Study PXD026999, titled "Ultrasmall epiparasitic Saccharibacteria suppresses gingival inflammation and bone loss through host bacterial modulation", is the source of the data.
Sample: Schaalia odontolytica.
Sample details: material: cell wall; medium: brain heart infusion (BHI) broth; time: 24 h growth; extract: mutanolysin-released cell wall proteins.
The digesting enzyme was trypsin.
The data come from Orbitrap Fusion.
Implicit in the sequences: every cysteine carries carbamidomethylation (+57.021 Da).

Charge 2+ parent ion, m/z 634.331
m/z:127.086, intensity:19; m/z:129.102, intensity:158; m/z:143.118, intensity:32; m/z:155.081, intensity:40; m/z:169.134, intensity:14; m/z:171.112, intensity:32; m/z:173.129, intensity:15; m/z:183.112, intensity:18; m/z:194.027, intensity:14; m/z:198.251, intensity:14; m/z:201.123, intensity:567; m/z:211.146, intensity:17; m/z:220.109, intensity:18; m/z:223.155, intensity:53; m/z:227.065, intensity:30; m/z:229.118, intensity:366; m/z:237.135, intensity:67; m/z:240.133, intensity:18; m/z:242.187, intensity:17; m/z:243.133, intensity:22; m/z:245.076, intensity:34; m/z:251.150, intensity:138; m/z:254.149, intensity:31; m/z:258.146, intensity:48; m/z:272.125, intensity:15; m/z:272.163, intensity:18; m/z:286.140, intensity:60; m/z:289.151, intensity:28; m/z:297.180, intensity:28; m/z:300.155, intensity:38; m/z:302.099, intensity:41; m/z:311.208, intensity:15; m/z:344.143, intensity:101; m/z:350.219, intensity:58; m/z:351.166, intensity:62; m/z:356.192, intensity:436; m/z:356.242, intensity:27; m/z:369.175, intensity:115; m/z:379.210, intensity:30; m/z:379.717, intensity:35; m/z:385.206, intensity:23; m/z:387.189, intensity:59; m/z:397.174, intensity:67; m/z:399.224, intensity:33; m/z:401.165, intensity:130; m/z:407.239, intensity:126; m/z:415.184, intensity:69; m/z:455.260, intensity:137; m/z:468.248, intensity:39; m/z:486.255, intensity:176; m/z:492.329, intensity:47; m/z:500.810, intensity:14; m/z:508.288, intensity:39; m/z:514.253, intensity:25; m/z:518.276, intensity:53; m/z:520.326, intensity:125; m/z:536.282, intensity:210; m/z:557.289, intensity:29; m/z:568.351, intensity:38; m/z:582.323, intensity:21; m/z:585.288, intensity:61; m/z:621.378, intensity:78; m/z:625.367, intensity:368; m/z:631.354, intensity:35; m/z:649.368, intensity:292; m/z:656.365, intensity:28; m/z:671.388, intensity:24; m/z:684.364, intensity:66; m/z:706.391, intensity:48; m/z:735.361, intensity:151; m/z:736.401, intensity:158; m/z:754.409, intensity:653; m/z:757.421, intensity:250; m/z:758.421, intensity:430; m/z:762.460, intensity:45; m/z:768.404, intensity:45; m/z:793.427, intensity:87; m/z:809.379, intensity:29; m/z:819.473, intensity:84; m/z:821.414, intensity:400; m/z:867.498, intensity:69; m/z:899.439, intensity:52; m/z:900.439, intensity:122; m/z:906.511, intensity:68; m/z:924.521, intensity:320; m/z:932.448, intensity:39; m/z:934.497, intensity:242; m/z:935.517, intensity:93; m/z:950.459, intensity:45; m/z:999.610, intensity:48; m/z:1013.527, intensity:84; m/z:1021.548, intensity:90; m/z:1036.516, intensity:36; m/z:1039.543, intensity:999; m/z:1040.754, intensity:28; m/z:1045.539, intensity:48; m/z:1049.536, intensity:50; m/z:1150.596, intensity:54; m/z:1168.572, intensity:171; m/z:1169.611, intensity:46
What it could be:
* VEDGIEGLVHIS, 0.99
Formula: C55H90N14O20
Share of listed intensity explained: 56%
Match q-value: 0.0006
Neutral mass: 1266.647 Da
Cleavage: one end was not made by the enzyme
Residues the ladder does not order: I11-S12
Peaks accounted for:
143.118 → internal GI-CO
171.112 → internal GI
201.123 → a2
223.155 → internal HI-CO
227.065 → internal ED-H2O
229.118 → b2
237.135 → internal VH
243.133 → internal IE
245.076 → internal ED
251.150 → internal HI
286.140 → internal DGI
300.155 → internal GIE
302.099 → internal EDG
344.143 → b3
350.219 → internal LVH
356.192 → y3
399.224 → internal EGLV
401.165 → b4
407.239 → internal GLVH
415.184 → internal EDGI
455.260 → y4
486.255 → a5
514.253 → b5
568.351 → y5
625.367 → y6
736.401 → y7-H2O
754.409 → y7
867.498 → y8
906.511 → y9-H2O
924.521 → y9
1021.548 → y10-H2O
1039.543 → y10
1049.536 → b10
1150.596 → y11-H2O
1168.572 → y11